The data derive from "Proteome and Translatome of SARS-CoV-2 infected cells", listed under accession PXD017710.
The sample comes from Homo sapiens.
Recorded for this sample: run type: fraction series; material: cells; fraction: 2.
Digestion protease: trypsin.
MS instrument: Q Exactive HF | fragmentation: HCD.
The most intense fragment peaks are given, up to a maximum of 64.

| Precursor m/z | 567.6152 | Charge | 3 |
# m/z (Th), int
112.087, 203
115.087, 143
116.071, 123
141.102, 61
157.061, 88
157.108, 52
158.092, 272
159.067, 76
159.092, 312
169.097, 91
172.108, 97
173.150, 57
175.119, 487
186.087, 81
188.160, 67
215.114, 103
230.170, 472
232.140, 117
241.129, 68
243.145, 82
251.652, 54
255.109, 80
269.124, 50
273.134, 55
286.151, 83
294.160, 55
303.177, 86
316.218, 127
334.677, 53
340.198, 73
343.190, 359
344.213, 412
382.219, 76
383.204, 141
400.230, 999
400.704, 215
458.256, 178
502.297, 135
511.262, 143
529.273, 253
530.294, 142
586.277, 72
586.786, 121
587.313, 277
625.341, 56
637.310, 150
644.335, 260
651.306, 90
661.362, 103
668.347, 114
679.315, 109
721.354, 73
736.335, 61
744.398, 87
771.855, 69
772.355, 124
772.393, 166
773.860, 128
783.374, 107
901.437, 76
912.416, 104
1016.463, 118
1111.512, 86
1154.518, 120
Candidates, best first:
- (tmt)-NWGGQEDREPAGR	0.99
Mods: a TMT 6/10/11-plex tag on the N-terminus
Formula: C68[13C]4H110N23[15N]O24
Error: +0.5 ppm
Matched intensity: 77%
Bond coverage: 12 of 12
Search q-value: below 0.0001
Source protein: Pre-B-cell leukemia transcription factor-interacting protein 1 (PBXIP1, Q96AQ6)
Residues: 504-516
Species: Homo sapiens
Observed mass: 1699.824 Da
Peak assignments:
- y1, 175.119
- y2, 232.140
- y3, 303.177
- y4, 400.230
- y5, 529.273
- y6^2, 343.190
- y7^2, 400.704
- y11^2, 586.277
- y12^2, 679.315
- b1, 344.213
- b2, 530.294
- b3, 587.313
- b4, 644.335
- b5, 772.393
- b6, 901.437
- b7, 1016.463
- b8^2, 586.786
- b9^2, 651.306
- y1-H2O, 157.108
- y1-NH3, 158.092
- y2-NH3, 215.114
- y3-NH3, 286.151
- y4-H2O, 382.219
- y4-NH3, 383.204
- y5-H2O, 511.262
- y6-NH3, 668.347
- y6-NH3^2, 334.677
- y7-NH3, 783.374
- y8-NH3, 912.416
- y11-NH3, 1154.518
- a1, 316.218
- a2, 502.297
- a5, 744.398
- int(PA-CO), 141.102
- int(PA), 169.097
- int(GQ), 186.087
- immonium R-NH3, 112.087
- immonium W, 159.092
- tag ion, 230.170